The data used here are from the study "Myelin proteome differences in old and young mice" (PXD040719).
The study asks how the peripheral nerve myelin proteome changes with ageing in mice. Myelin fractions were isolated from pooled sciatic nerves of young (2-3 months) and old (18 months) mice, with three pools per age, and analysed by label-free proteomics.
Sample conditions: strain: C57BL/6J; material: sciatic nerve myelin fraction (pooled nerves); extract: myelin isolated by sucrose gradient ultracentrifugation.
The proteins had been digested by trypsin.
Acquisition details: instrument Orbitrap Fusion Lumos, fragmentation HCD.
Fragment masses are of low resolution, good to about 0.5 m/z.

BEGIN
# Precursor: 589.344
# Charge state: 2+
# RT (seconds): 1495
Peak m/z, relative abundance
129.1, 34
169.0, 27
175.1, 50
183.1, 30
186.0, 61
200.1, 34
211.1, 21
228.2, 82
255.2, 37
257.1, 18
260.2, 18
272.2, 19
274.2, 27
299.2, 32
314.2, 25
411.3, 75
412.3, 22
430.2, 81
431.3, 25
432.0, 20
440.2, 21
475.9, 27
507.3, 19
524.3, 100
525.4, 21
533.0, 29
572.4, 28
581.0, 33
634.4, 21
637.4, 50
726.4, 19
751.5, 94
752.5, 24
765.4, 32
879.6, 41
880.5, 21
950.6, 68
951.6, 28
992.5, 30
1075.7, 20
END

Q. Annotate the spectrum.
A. 175.1 [y1 +R] | 274.2 [y2 +V] | 411.3 [y3 +H] | 524.3 [y4 +I] | 637.4 [y5 +I] | 751.5 [y6 +N] | 879.6 [y7 +Q] | 440.2 [y7++] | 950.6 [y8 +A] | 475.9 [y8++] | 533.0 [y9++ +N] | 228.2 [b2 +LN] | 299.2 [b3 +A] | 257.1 [y2-NH3] | 507.3 [y4-NH3] | 211.1 [b2-NH3] | 200.1 [a2] | 412.3 [y3 iso1] | 525.4 [y4 iso1] | 752.5 [y6 iso1] | 880.5 [y7 iso1] | 951.6 [y8 iso1]

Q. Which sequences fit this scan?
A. LNAQNIIHVR
P(correct): 0.99

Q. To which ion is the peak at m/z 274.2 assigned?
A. The ion y2 accounts for m/z 274.2: the last 2 residues (VR), charge 1+.

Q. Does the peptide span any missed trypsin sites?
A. There are none.